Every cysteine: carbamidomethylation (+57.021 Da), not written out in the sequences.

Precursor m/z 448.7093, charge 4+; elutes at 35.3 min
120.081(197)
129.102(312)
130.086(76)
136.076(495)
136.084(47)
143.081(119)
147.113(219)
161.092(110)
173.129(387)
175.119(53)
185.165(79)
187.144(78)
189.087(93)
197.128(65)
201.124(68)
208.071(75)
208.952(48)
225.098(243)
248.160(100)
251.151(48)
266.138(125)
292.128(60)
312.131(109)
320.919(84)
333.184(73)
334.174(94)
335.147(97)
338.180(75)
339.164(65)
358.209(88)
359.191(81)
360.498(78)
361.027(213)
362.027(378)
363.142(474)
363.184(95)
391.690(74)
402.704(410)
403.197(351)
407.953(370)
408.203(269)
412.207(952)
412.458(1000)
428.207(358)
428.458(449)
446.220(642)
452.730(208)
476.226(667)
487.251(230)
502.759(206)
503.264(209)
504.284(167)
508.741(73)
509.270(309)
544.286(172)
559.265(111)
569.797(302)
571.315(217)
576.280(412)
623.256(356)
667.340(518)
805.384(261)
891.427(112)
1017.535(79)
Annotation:
147.113 y1
248.160 y2
504.284 y4
667.340 y5
334.174 y5 2+
402.704 y6 2+
891.427 y7
446.220 y7 2+
502.759 y8 2+
576.280 y9 2+
129.102 y1-H2O
130.086 y1-NH3
358.209 y3-H2O
359.191 y3-NH3
487.251 y4-NH3
363.142 b3-H2O
476.226 b4-H2O
623.256 b5-H2O
312.131 b5-H2O 2+
338.180 internal-LSH
136.076 imm. Y
503.264 y8 2+ iso1
Suggested sequence: ENHLM(ox)M(ox)LSHYQQTK (confident)
Mods: oxidation on M5 and oxidation on M6; Formula: C75H118N22O25S2; Monoisotopic mass: 1790.8080 Da; Observed mass: 1790.808 Da

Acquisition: Protease: trypsin. Which instrument and fragmentation? Q Exactive and HCD.